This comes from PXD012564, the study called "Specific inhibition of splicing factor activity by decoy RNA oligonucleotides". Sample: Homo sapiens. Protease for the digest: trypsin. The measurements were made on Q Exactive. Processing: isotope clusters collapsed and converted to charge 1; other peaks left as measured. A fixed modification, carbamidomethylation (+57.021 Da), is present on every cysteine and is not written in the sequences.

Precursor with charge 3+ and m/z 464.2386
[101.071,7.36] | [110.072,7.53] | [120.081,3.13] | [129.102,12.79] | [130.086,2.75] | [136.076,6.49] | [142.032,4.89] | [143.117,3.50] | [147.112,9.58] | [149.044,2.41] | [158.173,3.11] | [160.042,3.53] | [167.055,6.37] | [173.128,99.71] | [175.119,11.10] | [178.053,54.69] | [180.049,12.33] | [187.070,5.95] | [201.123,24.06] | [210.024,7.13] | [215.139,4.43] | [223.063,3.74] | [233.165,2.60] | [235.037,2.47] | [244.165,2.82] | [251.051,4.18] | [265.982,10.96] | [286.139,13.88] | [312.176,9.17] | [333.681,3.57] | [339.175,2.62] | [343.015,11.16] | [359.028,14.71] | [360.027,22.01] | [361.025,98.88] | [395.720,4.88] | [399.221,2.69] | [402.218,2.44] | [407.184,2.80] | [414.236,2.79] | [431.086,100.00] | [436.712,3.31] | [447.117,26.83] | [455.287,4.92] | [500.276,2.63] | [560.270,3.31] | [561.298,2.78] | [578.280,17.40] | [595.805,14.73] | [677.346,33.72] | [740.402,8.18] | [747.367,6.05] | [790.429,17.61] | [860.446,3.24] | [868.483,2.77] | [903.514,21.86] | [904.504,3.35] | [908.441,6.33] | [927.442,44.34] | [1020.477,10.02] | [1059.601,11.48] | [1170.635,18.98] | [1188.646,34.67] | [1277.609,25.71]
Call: LSAVCIADREEK
Certainty: near certain, 99%
Competing matches: none
Mods: only the fixed ones | Formula: C57H99N17O21S | Share of listed intensity explained: 22% | Bond coverage: 8 of 11 | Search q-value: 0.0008 | Protein match: Probable ATP-dependent RNA helicase DHX40 (DHX40, Q8IX18) | Location: 29-40 | Organism: Homo sapiens | Order not fixed by the main ion series: A7-D8, R9-E11
Identified fragments:
129.10	y1-H2O
130.09	y1-NH3
147.11	y1
173.13	a2
201.12	b2
244.17	a3
560.27	y9²⁺
561.30	y4
747.37	y6
860.45	y7
1020.48	y8
1277.61	y11